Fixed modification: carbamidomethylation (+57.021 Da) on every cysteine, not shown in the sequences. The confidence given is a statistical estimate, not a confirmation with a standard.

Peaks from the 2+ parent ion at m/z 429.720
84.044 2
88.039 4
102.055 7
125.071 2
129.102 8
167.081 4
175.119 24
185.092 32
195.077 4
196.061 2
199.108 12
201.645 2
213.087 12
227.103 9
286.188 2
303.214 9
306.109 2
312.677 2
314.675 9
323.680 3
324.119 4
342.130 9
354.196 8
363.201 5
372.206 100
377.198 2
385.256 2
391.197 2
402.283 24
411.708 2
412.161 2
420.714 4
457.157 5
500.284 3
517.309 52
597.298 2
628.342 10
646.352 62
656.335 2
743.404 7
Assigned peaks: 175.119 (y1 +R) | 303.214 (y2 +K) | 402.283 (y3 +V) | 517.309 (y4 +D) | 646.352 (y5 +E) | 323.680 (y5²⁺) | 743.404 (y6 +P) | 372.206 (y6²⁺) | 213.087 (b2 +DP) | 342.130 (b3 +E) | 457.157 (b4 +D) | 286.188 (y2-NH3) | 385.256 (y3-NH3) | 500.284 (y4-NH3) | 628.342 (y5-H2O) | 314.675 (y5-H2O²⁺) | 363.201 (y6-H2O²⁺) | 195.077 (b2-H2O) | 324.119 (b3-H2O) | 88.039 (a1) | 185.092 (a2) | 420.714 (p-H2O²⁺) | 199.108 (int. PE-CO) | 227.103 (int. PE) | 84.044 (imm. E-H2O) | 102.055 (imm. E)
Peptide call: DPEDVKR
Estimated confidence: high
Modified residues: none | Elemental formula: C35H59N11O14 | Theoretical neutral mass: 857.4243 Da | Bonds covered: 6 of 6 | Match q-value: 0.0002 | Termini: one end was not made by the enzyme

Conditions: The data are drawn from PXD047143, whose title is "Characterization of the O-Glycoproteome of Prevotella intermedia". Material from Prevotella intermedia ATCC 25611 = DSM 20706 was analysed. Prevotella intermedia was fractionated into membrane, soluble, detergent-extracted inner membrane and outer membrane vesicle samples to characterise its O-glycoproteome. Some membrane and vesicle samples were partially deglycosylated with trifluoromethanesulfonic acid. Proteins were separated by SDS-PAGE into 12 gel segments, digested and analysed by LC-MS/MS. Sample conditions: strain: ATCC 25611. Enzyme: trypsin. The instrument in this experiment was Orbitrap Fusion Lumos; ions were fragmented by HCD.